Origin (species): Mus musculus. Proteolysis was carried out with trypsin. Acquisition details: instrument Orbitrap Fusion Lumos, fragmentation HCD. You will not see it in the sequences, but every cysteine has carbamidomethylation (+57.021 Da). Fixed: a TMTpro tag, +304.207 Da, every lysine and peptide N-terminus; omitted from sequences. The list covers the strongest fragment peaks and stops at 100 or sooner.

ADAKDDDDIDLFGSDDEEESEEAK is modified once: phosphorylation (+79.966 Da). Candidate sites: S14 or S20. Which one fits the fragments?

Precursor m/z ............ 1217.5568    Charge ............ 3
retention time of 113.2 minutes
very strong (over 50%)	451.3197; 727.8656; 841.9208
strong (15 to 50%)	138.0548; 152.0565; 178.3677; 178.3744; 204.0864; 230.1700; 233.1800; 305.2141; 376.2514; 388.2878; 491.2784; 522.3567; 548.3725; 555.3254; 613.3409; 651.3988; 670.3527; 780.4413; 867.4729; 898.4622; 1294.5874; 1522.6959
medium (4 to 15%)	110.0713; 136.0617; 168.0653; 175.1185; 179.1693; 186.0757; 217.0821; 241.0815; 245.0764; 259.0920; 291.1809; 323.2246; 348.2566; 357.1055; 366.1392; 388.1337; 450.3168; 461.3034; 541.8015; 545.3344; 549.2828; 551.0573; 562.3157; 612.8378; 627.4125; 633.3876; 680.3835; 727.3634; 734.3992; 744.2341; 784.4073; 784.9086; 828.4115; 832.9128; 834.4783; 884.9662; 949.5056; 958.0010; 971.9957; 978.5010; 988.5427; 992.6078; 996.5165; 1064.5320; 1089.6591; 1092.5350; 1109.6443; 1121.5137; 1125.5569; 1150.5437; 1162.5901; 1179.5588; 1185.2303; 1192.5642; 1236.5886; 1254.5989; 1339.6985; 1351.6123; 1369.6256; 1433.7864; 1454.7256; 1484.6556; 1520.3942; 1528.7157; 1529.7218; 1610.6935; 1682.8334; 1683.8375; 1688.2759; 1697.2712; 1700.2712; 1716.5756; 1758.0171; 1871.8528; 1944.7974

S14 accounts for y5 at 867.4729, y6 at 996.5165 and y7 at 1125.5569, which S20 cannot do. The modification resides on S14; written in full, ADAKDDDDIDLFGS[Phospho]DDEEESEEAK.

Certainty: very strong, 99%
Fragment assignments: 451.32 [y1]; 522.36 [y2]; 651.40 [y3]; 780.44 [y4]; 867.47 [y5]; 996.52 [y6]; 1125.56 [y7]; 1254.60 [y8]; 1369.63 [y9]; 1484.66 [y10]; 376.25 [b1]; 491.28 [b2]; 562.32 [b3]; 1109.64 [b5]; 555.33 [b5++]; 612.84 [b6++]; 1339.70 [b7]; 670.35 [b7++]; 1454.73 [b8]; 727.87 [b8++]; 784.41 [b9++]; 1682.83 [b10]; 841.92 [b10++]; 898.46 [b11++]; 972.00 [b12++]; 633.39 [y3-H2O]; 978.50 [y6-H2O]; 1236.59 [y8-H2O]; 1351.61 [y9-H2O]; 1610.69 [y12-H3PO4]; 832.91 [b10-H2O++]; 1092.54 [b15-H3PO4++]; 348.26 [a1]; 217.08 [int(ES)]; 241.08 [int(EE-H2O)]; 245.08 [int(DE)]; 259.09 [int(EE)]; 388.13 [int(EEE)]; 734.40 [int(DAKD)]; 305.21 [cleaved tag]; 784.91 [b9++ iso1]; 1683.84 [b10 iso1]